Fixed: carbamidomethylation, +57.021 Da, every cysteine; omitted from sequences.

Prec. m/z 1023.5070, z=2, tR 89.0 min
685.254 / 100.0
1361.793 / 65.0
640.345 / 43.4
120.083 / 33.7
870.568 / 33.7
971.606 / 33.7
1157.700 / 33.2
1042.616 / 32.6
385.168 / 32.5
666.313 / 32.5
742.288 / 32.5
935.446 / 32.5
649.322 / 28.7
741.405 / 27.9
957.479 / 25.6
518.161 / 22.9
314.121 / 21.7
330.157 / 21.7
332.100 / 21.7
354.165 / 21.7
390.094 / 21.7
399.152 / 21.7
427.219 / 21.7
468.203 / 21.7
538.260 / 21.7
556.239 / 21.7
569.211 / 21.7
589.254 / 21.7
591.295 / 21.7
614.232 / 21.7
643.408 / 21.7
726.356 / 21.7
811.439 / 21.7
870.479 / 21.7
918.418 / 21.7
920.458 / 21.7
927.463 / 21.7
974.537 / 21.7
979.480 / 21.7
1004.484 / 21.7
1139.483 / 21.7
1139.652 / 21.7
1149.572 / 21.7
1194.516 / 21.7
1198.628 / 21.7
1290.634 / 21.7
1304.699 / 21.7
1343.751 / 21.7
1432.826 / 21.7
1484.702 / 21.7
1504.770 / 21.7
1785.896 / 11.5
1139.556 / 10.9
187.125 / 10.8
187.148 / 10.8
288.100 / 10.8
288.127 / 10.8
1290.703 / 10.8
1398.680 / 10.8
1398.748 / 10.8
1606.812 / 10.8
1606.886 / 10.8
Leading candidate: [-17.0265]-QLCDNAGFDATNILNKLR
Certainty: 90%
Modifications: cyclisation to pyroglutamate on the N-terminus
Calculated monoisotopic mass: 2045.0000 Da
Intensity explained: 25%
Bond coverage: 6 of 17
Neutral mass: 2044.999 Da
Fragment matches:
mz,ion
120.083,imm F
614.232,b5
685.254,b6
742.288,b7
870.568,y7
927.463,b17-H2O^2
971.606,y8
1042.616,y9
1139.652,y10-H2O
1343.751,y12-H2O
1432.826,y13

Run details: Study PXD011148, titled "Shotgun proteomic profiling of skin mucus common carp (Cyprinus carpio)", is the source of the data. This one is from Cyprinus carpio. Sample details: material: skin mucus; treatment: Ichthyophthirius multifiliis exposure by cohabitation; time: 9 days post-exposure; group: exposed 9 days. The enzyme used for digestion was trypsin. What were the spectra measured on? TripleTOF 5600.